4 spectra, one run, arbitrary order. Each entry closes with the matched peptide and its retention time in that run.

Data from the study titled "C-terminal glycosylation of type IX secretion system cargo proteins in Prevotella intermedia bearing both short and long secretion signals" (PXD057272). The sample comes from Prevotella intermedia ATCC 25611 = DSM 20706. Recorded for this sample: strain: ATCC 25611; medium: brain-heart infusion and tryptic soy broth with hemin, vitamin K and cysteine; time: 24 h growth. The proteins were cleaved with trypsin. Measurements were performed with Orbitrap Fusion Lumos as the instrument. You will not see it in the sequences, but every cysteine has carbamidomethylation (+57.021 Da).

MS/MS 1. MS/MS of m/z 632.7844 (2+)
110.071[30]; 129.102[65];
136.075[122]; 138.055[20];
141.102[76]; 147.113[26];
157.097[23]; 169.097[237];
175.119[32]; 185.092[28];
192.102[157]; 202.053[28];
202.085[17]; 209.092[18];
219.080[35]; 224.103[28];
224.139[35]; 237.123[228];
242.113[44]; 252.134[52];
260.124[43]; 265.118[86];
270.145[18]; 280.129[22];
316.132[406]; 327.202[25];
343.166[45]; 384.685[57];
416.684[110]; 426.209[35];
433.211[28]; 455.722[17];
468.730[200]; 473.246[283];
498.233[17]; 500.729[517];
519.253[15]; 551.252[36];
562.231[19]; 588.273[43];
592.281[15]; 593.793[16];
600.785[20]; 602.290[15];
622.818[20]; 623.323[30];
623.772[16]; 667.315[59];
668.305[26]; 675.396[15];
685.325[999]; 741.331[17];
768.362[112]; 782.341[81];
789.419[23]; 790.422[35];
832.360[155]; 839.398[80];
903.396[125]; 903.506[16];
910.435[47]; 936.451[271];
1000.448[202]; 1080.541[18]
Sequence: YTPAM[Oxidation]PDGRPSG (0.99)
Fragment annotation:
110.071[30] ?; 129.102[65] ?;
136.075[122] imm Y; 138.055[20] ?;
141.102[76] int. PA-CO; 147.113[26] ?;
157.097[23] int. PS-CO; 169.097[237] int. PA;
175.119[32] ?; 185.092[28] int. PS;
192.102[157] ?; 202.053[28] ?;
202.085[17] ?; 209.092[18] ?;
219.080[35] int. AM[Oxidation]; 224.103[28] ?;
224.139[35] ?; 237.123[228] a2;
242.113[44] y3-H2O; 252.134[52] int. TPA-H2O;
260.124[43] y3; 265.118[86] b2;
270.145[18] int. TPA; 280.129[22] ?;
316.132[406] int. PAM[Oxidation]; 327.202[25] ?;
343.166[45] y7++; 384.685[57] y8-CH4SO++;
416.684[110] y8++; 426.209[35] int. PDGR;
433.211[28] b4; 455.722[17] ?;
468.730[200] y10-CH4SO++; 473.246[283] y5;
498.233[17] ?; 500.729[517] y10++;
519.253[15] y11-CH4SO++; 551.252[36] y11++;
562.231[19] b5-H2O; 588.273[43] y6;
592.281[15] ?; 593.793[16] ?;
600.785[20] parent-CH4SO++; 602.290[15] ?;
622.818[20] ?; 623.323[30] ?;
623.772[16] ?; 667.315[59] y7-H2O;
668.305[26] y7-NH3; 675.396[15] ?;
685.325[999] y7; 741.331[17] ?;
768.362[112] y8-CH4SO; 782.341[81] ?;
789.419[23] ?; 790.422[35] ?;
832.360[155] y8; 839.398[80] y9-CH4SO;
903.396[125] y9; 903.506[16] ?;
910.435[47] ?; 936.451[271] y10-CH4SO;
1000.448[202] y10; 1080.541[18] ?
RT: 22.0 min

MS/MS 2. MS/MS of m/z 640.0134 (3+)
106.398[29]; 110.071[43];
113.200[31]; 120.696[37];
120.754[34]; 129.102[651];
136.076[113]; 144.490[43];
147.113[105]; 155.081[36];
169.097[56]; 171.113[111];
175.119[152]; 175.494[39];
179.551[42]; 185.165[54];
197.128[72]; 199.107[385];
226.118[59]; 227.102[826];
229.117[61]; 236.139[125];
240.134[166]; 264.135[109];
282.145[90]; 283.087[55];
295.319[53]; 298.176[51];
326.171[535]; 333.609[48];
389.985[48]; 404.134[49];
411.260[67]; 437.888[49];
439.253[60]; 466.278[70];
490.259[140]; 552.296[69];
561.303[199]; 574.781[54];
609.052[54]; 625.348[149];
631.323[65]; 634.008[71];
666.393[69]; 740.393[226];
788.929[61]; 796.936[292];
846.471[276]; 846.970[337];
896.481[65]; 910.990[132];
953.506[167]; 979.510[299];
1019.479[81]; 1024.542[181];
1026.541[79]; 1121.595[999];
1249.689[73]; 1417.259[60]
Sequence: PEVITEKPAGTETVYKR (0.99)
Fragment annotation:
106.398[29] ?; 110.071[43] ?;
113.200[31] ?; 120.696[37] ?;
120.754[34] ?; 129.102[651] ?;
136.076[113] imm Y; 144.490[43] ?;
147.113[105] ?; 155.081[36] ?;
169.097[56] int. PA; 171.113[111] ?;
175.119[152] y1; 175.494[39] ?;
179.551[42] ?; 185.165[54] ?;
197.128[72] ?; 199.107[385] a2;
226.118[59] int. PAG; 227.102[826] b2;
229.117[61] int. EV; 236.139[125] ?;
240.134[166] ?; 264.135[109] ?;
282.145[90] ?; 283.087[55] ?;
295.319[53] ?; 298.176[51] a3;
326.171[535] b3; 333.609[48] ?;
389.985[48] ?; 404.134[49] ?;
411.260[67] a4; 437.888[49] ?;
439.253[60] b4; 466.278[70] y3;
490.259[140] ?; 552.296[69] y10-H2O++;
561.303[199] y10++; 574.781[54] ?;
609.052[54] ?; 625.348[149] y11++;
631.323[65] ?; 634.008[71] parent-H2O+++;
666.393[69] y5; 740.393[226] y13++;
788.929[61] ?; 796.936[292] y14++;
846.471[276] y15++; 846.970[337] y15++ isotope;
896.481[65] y7; 910.990[132] y16++;
953.506[167] y8; 979.510[299] ?;
1019.479[81] ?; 1024.542[181] y9;
1026.541[79] ?; 1121.595[999] y10;
1249.689[73] y11; 1417.259[60] ?
RT: 25.2 min

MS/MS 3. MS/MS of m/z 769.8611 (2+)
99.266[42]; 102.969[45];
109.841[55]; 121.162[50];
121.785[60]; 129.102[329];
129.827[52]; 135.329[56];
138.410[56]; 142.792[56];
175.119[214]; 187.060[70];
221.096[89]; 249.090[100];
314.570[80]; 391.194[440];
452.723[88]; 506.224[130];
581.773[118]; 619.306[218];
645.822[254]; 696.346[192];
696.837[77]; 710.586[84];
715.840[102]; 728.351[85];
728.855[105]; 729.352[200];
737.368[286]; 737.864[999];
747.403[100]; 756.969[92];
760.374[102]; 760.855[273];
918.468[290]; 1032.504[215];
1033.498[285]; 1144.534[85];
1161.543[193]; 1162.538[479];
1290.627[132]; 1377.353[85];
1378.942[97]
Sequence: M[Oxidation]TKEN[Deamidated]GNKLDSER (0.95)
Fragment annotation:
99.266[42] ?; 102.969[45] ?;
109.841[55] ?; 121.162[50] ?;
121.785[60] ?; 129.102[329] ?;
129.827[52] ?; 135.329[56] ?;
138.410[56] ?; 142.792[56] ?;
175.119[214] y1; 187.060[70] ?;
221.096[89] a2; 249.090[100] b2;
314.570[80] ?; 391.194[440] y3;
452.723[88] ?; 506.224[130] b4;
581.773[118] y10++; 619.306[218] y5;
645.822[254] y11++; 696.346[192] y12++;
696.837[77] ?; 710.586[84] ?;
715.840[102] ?; 728.351[85] ?;
728.855[105] ?; 729.352[200] ?;
737.368[286] ?; 737.864[999] parent-CH4SO++;
747.403[100] y6; 756.969[92] ?;
760.374[102] ?; 760.855[273] parent-H2O++;
918.468[290] y8; 1032.504[215] ?;
1033.498[285] b9; 1144.534[85] y10-H2O;
1161.543[193] ?; 1162.538[479] y10;
1290.627[132] y11; 1377.353[85] ?;
1378.942[97] ?
RT: 17.7 min

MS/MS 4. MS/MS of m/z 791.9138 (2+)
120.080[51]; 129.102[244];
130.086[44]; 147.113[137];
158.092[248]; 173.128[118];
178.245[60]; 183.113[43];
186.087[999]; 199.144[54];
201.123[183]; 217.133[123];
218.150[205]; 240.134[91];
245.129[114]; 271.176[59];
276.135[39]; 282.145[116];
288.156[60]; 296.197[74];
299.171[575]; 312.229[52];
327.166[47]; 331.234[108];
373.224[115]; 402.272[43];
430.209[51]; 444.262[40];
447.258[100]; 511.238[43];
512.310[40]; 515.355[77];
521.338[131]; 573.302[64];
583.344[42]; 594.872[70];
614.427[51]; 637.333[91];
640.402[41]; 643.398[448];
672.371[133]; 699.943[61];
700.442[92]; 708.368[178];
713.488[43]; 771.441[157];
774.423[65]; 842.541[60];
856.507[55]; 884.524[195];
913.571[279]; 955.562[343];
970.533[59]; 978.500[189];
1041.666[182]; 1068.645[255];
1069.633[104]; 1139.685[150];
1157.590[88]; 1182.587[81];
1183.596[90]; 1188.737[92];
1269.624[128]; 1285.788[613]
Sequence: ISLSGFGNVAW[Trp->Kynurenin]GAATK (0.90)
Fragment annotation:
120.080[51] imm F; 129.102[244] y1-H2O;
130.086[44] y1-NH3; 147.113[137] y1;
158.092[248] ?; 173.128[118] a2;
178.245[60] ?; 183.113[43] b2-H2O;
186.087[999] ?; 199.144[54] ?;
201.123[183] b2; 217.133[123] ?;
218.150[205] ?; 240.134[91] ?;
245.129[114] ?; 271.176[59] ?;
276.135[39] ?; 282.145[116] ?;
288.156[60] ?; 296.197[74] b3-H2O;
299.171[575] ?; 312.229[52] ?;
327.166[47] ?; 331.234[108] ?;
373.224[115] ?; 402.272[43] ?;
430.209[51] ?; 444.262[40] ?;
447.258[100] y5; 511.238[43] ?;
512.310[40] ?; 515.355[77] ?;
521.338[131] ?; 573.302[64] ?;
583.344[42] ?; 594.872[70] ?;
614.427[51] ?; 637.333[91] y6;
640.402[41] ?; 643.398[448] ?;
672.371[133] ?; 699.943[61] ?;
700.442[92] ?; 708.368[178] y7;
713.488[43] ?; 771.441[157] ?;
774.423[65] ?; 842.541[60] ?;
856.507[55] ?; 884.524[195] ?;
913.571[279] ?; 955.562[343] ?;
970.533[59] ?; 978.500[189] y10;
1041.666[182] ?; 1068.645[255] ?;
1069.633[104] ?; 1139.685[150] ?;
1157.590[88] ?; 1182.587[81] y12;
1183.596[90] y12 isotope; 1188.737[92] ?;
1269.624[128] y13; 1285.788[613] ?
RT: 45.1 min